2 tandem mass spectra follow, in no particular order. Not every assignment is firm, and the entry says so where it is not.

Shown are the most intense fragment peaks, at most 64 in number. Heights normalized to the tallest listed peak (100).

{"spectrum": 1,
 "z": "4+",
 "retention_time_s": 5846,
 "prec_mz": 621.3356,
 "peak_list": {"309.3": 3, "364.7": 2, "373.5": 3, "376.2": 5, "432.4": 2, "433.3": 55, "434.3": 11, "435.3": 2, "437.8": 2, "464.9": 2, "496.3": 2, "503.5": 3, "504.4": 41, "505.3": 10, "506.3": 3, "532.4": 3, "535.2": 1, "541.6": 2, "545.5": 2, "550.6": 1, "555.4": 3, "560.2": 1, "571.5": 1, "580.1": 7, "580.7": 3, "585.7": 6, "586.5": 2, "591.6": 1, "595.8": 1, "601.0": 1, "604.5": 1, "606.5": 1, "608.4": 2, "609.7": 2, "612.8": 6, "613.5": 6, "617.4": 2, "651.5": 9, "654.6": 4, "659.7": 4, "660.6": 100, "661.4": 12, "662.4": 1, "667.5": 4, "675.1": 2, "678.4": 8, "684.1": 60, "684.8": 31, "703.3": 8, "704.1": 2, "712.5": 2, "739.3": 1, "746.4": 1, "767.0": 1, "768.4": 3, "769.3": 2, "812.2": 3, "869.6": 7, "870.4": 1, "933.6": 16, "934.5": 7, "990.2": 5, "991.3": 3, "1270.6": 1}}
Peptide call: no reliable match
Measured neutral mass: 2481.313 Da

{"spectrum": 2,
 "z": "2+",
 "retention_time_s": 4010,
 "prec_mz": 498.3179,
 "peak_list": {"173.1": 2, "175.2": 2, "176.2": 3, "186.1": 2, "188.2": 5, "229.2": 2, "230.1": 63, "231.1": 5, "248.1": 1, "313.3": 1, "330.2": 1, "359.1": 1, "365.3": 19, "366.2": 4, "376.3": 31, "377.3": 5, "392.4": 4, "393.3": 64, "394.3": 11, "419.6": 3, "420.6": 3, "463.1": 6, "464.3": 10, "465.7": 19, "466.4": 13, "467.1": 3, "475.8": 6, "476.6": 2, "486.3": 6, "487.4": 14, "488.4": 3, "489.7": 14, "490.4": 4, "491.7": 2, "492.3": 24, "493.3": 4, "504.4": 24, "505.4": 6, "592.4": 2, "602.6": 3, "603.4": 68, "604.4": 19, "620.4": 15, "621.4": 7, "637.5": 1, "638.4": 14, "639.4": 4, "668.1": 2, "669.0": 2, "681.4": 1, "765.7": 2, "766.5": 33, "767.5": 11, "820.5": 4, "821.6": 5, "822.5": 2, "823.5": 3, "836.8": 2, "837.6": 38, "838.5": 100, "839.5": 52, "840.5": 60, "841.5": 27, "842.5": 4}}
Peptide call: no confident match
Measured neutral mass: 994.621 Da

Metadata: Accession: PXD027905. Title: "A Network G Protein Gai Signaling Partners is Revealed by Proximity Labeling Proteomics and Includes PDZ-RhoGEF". The sample originates from Homo sapiens. The study used BioID2 proximity labeling in intact cells to find proteins that selectively interact with the GTP-bound (active) form of Gαi1. Biotinylated proteins from cells expressing BioID2-tagged Gαi1 constructs, including a constitutively active mutant, were compared by TMT 10-plex quantitative proteomics. All conditions are multiplexed in one pooled, fractionated sample. Cleaved with trypsin. Instrument used: Orbitrap Fusion. Fragmentation used: CID. Fragment masses are of low resolution, good to about 0.5 m/z.